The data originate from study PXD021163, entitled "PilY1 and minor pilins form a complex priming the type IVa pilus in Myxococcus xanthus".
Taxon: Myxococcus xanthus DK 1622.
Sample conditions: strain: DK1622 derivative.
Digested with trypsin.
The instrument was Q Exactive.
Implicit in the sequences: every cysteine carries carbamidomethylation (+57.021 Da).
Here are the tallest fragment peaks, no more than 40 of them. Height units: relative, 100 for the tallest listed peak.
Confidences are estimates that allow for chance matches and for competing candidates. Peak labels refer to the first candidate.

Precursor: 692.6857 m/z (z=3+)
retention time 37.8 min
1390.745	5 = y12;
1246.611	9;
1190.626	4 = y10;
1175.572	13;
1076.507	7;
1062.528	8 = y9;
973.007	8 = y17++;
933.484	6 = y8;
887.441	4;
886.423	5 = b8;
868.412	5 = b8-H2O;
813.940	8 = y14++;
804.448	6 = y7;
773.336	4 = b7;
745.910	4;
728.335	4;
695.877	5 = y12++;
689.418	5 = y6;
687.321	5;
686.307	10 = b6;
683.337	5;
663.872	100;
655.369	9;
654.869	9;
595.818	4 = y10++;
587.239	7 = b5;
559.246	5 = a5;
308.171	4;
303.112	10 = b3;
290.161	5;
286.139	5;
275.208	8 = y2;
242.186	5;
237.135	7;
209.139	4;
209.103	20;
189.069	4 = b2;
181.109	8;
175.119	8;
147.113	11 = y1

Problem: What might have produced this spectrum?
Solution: MGNFHVSIKEEDEATLKK [confident]
Apparently also in the isolation window: HAVECLEELGAR [z=2] - 175.119 is y1, 209.103 is b2, 308.171 is b3, 1076.507 is y9, 1175.572 is y10, 1246.611 is y11